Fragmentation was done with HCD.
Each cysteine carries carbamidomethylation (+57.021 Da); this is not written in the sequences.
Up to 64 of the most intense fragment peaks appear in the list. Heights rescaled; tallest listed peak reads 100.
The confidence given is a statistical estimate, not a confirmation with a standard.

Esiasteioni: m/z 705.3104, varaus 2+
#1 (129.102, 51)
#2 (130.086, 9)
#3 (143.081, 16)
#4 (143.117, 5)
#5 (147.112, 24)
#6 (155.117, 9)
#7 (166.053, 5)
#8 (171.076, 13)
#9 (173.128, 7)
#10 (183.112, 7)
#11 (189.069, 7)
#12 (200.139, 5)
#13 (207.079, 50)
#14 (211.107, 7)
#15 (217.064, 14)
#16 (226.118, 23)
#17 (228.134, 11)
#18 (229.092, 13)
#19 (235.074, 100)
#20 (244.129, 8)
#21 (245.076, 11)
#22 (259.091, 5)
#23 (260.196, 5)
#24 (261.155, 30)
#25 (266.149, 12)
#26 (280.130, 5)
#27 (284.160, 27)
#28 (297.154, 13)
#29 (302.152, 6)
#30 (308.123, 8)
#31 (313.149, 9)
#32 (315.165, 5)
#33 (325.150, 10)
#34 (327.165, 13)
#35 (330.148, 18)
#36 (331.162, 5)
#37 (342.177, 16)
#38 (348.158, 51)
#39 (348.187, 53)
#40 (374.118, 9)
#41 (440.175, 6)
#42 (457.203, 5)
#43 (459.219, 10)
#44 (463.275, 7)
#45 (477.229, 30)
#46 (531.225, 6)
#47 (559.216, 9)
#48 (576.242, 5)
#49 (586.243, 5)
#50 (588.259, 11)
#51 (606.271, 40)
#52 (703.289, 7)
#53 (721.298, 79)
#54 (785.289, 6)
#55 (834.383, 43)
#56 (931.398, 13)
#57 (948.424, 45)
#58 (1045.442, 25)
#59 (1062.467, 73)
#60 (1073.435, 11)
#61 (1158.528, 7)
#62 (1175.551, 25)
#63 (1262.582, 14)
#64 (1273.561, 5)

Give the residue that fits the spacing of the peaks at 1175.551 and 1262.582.
A gap of 87.031 fits serine (S), residue mass 87.032.

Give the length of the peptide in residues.
It has 12 residues.

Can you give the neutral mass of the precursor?
Evaluating 2 × (m/z − 1.00728) gives 1408.606 Da.

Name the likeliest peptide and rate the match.
1. M(ox)SLNNLDEESNK: 99%

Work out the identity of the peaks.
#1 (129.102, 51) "y1-H2O"
#2 (130.086, 9) "y1-NH3"
#3 (143.081, 16) "?"
#4 (143.117, 5) "?"
#5 (147.112, 24) "y1"
#6 (155.117, 9) "?"
#7 (166.053, 5) "?"
#8 (171.076, 13) "b2-CH4SO"
#9 (173.128, 7) "?"
#10 (183.112, 7) "?"
#11 (189.069, 7) "?"
#12 (200.139, 5) "LN-CO internal"
#13 (207.079, 50) "a2"
#14 (211.107, 7) "?"
#15 (217.064, 14) "b2-H2O"
#16 (226.118, 23) "?"
#17 (228.134, 11) "LN internal"
#18 (229.092, 13) "NN internal"
#19 (235.074, 100) "b2"
#20 (244.129, 8) "y2-NH3"
#21 (245.076, 11) "DE internal"
#22 (259.091, 5) "EE internal"
#23 (260.196, 5) "?"
#24 (261.155, 30) "y2"
#25 (266.149, 12) "?"
#26 (280.130, 5) "?"
#27 (284.160, 27) "b3-CH4SO"
#28 (297.154, 13) "SLN-H2O internal"
#29 (302.152, 6) "?"
#30 (308.123, 8) "?"
#31 (313.149, 9) "?"
#32 (315.165, 5) "SLN internal"
#33 (325.150, 10) "?"
#34 (327.165, 13) "?"
#35 (330.148, 18) "b3-H2O"
#36 (331.162, 5) "y3-NH3"
#37 (342.177, 16) "LNN internal"
#38 (348.158, 51) "b3"
#39 (348.187, 53) "y3"
#40 (374.118, 9) "DEE internal"
#41 (440.175, 6) "?"
#42 (457.203, 5) "NNLD internal"
#43 (459.219, 10) "y4-H2O"
#44 (463.275, 7) "?"
#45 (477.229, 30) "y4"
#46 (531.225, 6) "?"
#47 (559.216, 9) "b5-NH3"
#48 (576.242, 5) "b5"
#49 (586.243, 5) "?"
#50 (588.259, 11) "y5-H2O"
#51 (606.271, 40) "y5"
#52 (703.289, 7) "y6-H2O"
#53 (721.298, 79) "y6"
#54 (785.289, 6) "?"
#55 (834.383, 43) "y7"
#56 (931.398, 13) "y8-NH3"
#57 (948.424, 45) "y8"
#58 (1045.442, 25) "y9-NH3"
#59 (1062.467, 73) "y9"
#60 (1073.435, 11) "?"
#61 (1158.528, 7) "y10-NH3"
#62 (1175.551, 25) "y10"
#63 (1262.582, 14) "y11"
#64 (1273.561, 5) "?"

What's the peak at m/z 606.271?
Peak m/z 606.271 -> y5: the last 5 residues (EESNK), charge 1+.

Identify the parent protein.
NADPH--cytochrome P450 reductase (POR, P16435), residues 346 to 357.